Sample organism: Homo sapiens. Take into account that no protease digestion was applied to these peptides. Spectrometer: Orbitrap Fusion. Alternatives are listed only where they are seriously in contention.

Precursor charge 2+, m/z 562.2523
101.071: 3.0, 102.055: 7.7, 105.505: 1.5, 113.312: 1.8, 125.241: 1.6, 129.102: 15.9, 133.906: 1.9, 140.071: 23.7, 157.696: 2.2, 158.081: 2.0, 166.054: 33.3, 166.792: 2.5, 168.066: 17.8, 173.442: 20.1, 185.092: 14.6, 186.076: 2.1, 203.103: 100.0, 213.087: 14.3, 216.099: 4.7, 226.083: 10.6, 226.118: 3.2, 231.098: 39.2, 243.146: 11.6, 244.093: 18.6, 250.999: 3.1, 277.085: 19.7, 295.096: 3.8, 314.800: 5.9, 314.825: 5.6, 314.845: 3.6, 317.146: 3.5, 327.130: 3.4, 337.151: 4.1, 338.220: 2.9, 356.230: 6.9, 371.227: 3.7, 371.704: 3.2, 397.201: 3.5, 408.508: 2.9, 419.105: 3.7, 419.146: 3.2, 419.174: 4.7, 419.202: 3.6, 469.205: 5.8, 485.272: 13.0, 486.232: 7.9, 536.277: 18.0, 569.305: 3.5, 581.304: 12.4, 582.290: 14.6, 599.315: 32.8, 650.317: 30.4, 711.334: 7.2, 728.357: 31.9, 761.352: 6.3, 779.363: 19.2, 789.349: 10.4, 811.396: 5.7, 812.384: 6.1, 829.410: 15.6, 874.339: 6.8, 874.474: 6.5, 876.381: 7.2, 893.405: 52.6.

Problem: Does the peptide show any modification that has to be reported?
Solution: Yes. On the peptide: oxidation on M9.

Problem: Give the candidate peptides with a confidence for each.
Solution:
1. TENENKLEM[Oxidation] 99%

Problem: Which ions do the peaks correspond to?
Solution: y1 (166.054), y2 (295.096), y4 (536.277), y5 (650.317), y6 (779.363), y7 (893.405), b2 (231.098), b7 (829.410), y2-H2O (277.085), y6-H2O (761.352), y7-NH3 (876.381), b2-H2O (213.087), b3-H2O (327.130), b7-H2O (811.396), b7-NH3 (812.384), a2 (203.103), a3 (317.146), int EN-CO (216.099), int EN-H2O (226.083), int NK (243.146), int EN (244.093), int NKL (356.230), int KLE (371.227), int ENKL (485.272), int NENK (486.232), immonium E (102.055)

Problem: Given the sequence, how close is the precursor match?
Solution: +3.3 ppm, based on a calculated m/z of 562.2504.

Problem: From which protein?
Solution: Protocadherin Fat 1 (FAT1, Q14517), residues 3845 to 3853.

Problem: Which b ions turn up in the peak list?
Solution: b2 and b7.

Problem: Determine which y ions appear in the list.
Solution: y1, y2, y4, y5, y6 and y7.